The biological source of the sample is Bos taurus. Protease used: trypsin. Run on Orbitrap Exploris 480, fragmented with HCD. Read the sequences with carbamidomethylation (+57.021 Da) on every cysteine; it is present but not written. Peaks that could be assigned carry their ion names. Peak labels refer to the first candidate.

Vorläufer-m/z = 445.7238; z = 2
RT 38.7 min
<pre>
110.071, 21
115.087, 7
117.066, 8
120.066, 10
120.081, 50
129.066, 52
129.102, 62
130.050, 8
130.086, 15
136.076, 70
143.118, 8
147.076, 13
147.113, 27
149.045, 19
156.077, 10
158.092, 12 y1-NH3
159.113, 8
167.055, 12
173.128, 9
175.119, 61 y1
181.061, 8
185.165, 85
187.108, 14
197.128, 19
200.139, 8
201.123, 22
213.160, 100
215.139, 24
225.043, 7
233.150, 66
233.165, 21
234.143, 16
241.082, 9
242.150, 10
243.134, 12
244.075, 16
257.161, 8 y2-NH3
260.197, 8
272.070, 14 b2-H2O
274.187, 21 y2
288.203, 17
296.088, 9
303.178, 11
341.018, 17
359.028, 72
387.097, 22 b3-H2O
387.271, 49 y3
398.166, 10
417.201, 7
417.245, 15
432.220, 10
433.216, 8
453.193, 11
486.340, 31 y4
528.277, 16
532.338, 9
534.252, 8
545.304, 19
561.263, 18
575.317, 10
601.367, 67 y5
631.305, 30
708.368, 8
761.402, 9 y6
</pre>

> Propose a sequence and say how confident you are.
ECDVLVR
Confidence: high

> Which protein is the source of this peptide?
Serine incorporator 3 (SERINC3, A4FUZ5), residues 87 to 93.

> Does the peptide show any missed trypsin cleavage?
Zero.

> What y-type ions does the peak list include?
y1, y2, y3, y4, y5 and y6.